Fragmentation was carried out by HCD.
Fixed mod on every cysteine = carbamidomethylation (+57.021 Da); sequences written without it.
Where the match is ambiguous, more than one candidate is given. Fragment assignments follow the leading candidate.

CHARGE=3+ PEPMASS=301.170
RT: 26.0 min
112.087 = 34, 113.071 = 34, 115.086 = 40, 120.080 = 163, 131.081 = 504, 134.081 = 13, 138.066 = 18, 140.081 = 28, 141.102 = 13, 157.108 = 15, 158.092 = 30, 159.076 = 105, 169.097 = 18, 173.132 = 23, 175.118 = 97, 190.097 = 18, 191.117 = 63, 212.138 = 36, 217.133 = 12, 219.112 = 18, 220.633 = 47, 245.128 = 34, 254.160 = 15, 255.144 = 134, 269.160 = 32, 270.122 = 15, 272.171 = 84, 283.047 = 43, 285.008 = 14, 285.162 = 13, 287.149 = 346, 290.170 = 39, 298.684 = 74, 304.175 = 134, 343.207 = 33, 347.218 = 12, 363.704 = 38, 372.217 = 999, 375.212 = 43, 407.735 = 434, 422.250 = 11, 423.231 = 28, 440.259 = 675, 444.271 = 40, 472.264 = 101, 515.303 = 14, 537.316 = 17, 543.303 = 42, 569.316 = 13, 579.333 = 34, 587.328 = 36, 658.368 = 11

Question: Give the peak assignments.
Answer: 175.118 (y1 +R), 272.171 (y2 +P), 343.207 (y3 +A), 440.259 (y4 +P), 220.633 (y4^2), 298.684 (y5^2 +R), 372.217 (y6^2 +F), 407.735 (y7^2 +A), 159.076 (b2 +SA), 157.108 (y1-H2O), 158.092 (y1-NH3), 254.160 (y2-H2O), 255.144 (y2-NH3), 422.250 (y4-H2O), 423.231 (y4-NH3), 579.333 (y5-NH3), 290.170 (y5-NH3^2), 363.704 (y6-NH3^2), 131.081 (a2), 141.102 (int(PA-CO)), 169.097 (int(PA)), 191.117 (int(AF-CO)), 219.112 (int(AF)), 304.175 (int(FR)), 375.212 (int(AFR)), 472.264 (int(AFRP)), 112.087 (imm. R-NH3), 120.080 (imm. F)

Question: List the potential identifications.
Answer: SAFRPAPR, 99%